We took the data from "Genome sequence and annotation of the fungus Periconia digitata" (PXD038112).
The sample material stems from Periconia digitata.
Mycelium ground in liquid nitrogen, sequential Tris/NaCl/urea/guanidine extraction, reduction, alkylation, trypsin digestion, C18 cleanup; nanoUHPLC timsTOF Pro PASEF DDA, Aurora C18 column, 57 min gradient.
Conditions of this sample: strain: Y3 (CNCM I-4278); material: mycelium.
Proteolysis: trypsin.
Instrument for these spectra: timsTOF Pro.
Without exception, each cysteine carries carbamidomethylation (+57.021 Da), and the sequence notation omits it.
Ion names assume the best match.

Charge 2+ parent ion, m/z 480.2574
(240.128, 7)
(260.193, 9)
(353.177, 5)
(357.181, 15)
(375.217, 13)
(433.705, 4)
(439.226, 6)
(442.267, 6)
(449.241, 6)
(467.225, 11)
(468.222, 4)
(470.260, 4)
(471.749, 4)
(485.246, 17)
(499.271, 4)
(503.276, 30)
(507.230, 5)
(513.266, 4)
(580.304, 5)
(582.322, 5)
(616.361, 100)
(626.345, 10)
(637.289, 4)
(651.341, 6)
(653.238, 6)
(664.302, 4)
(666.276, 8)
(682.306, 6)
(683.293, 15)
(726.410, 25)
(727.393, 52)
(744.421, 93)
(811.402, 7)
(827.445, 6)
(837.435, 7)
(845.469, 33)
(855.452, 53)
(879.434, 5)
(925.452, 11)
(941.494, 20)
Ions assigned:
ion	m/z
y2	260.193
y3	375.217
b4-H2O	439.226
precursor-NH3++	471.749
y4	503.276
y5	616.361
b6-H2O	682.306
b6-NH3	683.293
y6-H2O	726.410
y6-NH3	727.393
y6	744.421
y7-H2O	827.445
y7	845.469
Sequence: NTQLQDLK
Assignment confidence: 99%
Other contenders: n/a
PTMs: none | Chemical formula: C40H70N12O15 | Matched intensity: 61% | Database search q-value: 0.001 | Protein: Uncharacterized protein (PDIGIT_LOCUS11428, A0A9W4XRT3) | Species: Periconia digitata | Order taken from the database: L7-K8